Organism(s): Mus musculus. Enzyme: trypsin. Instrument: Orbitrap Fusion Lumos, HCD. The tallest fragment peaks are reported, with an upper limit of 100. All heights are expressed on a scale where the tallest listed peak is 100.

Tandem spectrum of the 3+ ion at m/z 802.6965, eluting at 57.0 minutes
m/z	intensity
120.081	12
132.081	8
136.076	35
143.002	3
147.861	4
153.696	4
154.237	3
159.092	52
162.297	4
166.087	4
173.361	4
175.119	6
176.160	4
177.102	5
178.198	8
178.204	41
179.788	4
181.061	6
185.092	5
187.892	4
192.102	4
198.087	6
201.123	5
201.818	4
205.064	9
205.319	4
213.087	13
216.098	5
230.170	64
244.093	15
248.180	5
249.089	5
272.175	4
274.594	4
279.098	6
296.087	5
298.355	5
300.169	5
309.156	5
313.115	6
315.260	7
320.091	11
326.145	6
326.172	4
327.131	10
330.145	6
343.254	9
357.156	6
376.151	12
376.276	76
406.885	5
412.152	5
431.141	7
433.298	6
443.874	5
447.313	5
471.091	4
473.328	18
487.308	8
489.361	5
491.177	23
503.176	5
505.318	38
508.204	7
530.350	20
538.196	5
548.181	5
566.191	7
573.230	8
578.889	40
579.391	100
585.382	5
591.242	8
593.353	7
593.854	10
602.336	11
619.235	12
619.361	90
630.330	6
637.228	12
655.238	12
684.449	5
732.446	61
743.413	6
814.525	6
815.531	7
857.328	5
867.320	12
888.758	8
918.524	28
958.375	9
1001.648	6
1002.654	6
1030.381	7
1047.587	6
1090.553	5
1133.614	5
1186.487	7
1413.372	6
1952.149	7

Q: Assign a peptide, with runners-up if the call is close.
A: YTM[Oxidation]GDAPDYDQSQWLNEK[TMT6plex]
Conf.: very strong, 99%
Other contenders: none

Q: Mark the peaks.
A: 136.08 immonium Y; 159.09 immonium W; 230.17 intact tag; 244.09 internal-GDA; 320.09 internal-M[Oxidation]GD; 376.15 internal-PDY; 376.28 y1; 412.15 b3; 487.31 y2-H2O; 491.18 internal-PDYD; 505.32 y2; 566.19 b5-H2O; 591.24 b6-CH4SO; 602.34 y3-NH3; 619.24 internal-PDYDQ; 619.36 y3; 637.23 b6-H2O; 655.24 b6; 732.45 y4; 867.32 b8; 918.52 y5; 1030.38 b9; 1133.61 y7

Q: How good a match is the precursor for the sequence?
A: Error -0.3 ppm vs. calculated m/z 802.6968.

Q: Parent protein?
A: Glutathione S-transferase Mu 7 (Gstm7, Q80W21), residues 33 to 50.

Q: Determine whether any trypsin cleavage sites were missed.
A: No, none.